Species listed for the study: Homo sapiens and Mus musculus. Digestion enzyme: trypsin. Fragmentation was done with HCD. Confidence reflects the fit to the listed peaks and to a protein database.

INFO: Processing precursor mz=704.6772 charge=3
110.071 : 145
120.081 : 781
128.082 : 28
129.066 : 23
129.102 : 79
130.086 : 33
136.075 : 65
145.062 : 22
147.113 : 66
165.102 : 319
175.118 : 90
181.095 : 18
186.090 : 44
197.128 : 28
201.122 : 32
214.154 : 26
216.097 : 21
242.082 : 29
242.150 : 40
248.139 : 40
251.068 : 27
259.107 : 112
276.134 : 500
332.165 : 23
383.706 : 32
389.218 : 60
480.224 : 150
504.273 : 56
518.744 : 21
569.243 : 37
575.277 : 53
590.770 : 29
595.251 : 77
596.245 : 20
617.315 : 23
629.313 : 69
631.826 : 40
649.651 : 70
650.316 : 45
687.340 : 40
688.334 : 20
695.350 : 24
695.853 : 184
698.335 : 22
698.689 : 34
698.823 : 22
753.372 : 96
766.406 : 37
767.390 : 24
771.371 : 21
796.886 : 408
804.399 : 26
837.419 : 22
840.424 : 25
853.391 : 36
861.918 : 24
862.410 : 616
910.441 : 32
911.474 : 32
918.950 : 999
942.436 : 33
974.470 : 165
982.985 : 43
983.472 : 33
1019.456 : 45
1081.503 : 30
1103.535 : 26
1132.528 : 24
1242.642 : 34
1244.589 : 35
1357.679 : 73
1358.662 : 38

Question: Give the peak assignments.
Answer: y1 (175.118), y4 (480.224), y5 (595.251), y9^2 (518.744), y10^2 (575.277), y11^2 (631.826), y12^2 (695.853), y13^2 (753.372), y14^2 (796.886), y15^2 (862.410), y16^2 (918.950), y17^2 (982.985), b2 (276.134), b3 (389.218), y9-17 (1019.456), y10-17 (1132.528), y12-17^2 (687.340), y15-18^2 (853.391), y16-17^2 (910.441), y17-17^2 (974.470), b2-17 (259.107), a2 (248.139), internal QI-28 (214.154), internal QI (242.150), internal IMS (332.165), F immonium (120.081)

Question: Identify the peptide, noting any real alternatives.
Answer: FQIMSDQIIGRIDDMSSR (99%)

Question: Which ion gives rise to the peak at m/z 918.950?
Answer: That's y16^2 at m/z 918.950, in other words the last 16 residues (IMSDQIIGRIDDMSSR), charge 2+.